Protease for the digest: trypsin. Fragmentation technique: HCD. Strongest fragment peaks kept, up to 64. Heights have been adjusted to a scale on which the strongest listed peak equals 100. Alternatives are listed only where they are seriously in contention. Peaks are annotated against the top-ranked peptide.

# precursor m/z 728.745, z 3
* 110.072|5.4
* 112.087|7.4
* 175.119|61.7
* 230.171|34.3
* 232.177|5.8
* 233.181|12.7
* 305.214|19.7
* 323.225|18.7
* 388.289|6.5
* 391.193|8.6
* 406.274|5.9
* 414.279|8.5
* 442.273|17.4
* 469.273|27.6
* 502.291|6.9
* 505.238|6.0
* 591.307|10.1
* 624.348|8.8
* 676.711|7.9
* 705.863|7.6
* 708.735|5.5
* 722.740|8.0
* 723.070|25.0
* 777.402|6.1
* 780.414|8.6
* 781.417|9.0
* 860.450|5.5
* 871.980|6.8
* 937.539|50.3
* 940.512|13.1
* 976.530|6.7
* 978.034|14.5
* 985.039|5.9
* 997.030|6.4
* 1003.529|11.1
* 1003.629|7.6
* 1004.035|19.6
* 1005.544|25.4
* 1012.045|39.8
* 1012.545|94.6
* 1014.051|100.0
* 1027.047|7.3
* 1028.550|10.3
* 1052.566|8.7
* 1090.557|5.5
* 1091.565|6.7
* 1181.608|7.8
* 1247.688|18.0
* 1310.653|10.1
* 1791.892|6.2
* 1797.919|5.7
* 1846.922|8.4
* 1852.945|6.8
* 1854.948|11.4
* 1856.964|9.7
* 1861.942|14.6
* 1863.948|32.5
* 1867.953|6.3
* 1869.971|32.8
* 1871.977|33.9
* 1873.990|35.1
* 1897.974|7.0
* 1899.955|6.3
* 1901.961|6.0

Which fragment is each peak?
175.12: y1 +R, 391.19: y3 +SE, 505.24: y4 +N, 937.54: y5 +K(tmtpro), 469.27: y5^2, 1052.57: y6 +D, 1181.61: y7 +E, 591.31: y7^2, 1310.65: y8 +E, 871.98: y9^2 +K(tmtpro), 442.27: b1 +(tmtpro)-H, 1247.69: b5, 624.35: b5^2, 414.28: a1, 722.74: p-18^3, 723.07: p-17^3, 110.07: immonium H, 112.09: immonium R-17, 305.21: tag ion

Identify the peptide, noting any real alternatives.
(tmtpro)-HK(tmtpro)EEDK(tmtpro)NSER, 0.99

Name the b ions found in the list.
b1 and b5.